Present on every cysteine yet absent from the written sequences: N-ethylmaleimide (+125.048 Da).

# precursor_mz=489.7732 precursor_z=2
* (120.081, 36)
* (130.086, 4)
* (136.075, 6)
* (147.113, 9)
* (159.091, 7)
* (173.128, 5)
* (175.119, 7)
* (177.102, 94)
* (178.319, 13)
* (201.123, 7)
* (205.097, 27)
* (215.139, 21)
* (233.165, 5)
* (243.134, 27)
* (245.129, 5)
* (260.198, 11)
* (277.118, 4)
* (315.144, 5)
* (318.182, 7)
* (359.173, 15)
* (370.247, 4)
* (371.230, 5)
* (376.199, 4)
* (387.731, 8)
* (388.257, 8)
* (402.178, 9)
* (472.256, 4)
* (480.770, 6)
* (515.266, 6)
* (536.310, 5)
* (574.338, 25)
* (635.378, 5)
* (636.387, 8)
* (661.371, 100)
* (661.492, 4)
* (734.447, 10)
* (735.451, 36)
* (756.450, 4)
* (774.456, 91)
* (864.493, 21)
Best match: GFLSWQLK, probability 99%
Modifications: none
Chemical formula: C48H71N11O11
Calculated mass: 977.5335 Da
Explained intensity: 70%
Measured neutral mass: 977.532 Da
Peptide ends: one end was not made by the enzyme
Order taken from the database: G1-F2
Annotated peaks: imm F 120.081; y1-NH3 130.086; y1 147.113; imm W 159.091; int(LS-CO) 173.128; a2 177.102; int(LS) 201.123; b2 205.097; y2 260.198; int(WQ) 315.144; b3 318.182; y3-H2O 370.247; y3-NH3 371.230; y6^2+ 387.731; y3 388.257; int(SWQ) 402.178; prec-H2O^2+ 480.770; int(LSWQ) 515.266; y4 574.338; y5 661.371; y6-H2O 756.450; y6 774.456

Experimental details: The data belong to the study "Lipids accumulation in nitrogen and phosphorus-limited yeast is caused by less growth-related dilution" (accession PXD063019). The study covers Yarrowia lipolytica and Rhodotorula toruloides. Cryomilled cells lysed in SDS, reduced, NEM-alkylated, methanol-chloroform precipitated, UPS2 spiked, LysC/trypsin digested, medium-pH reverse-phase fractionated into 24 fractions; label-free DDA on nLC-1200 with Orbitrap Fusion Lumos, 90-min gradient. Recorded for this sample: strain: IFO0880; material: cells; method: label-free data-dependent acquisition, Orbitrap Fusion Lumos. Digestion was done with trypsin. Fragmented by HCD.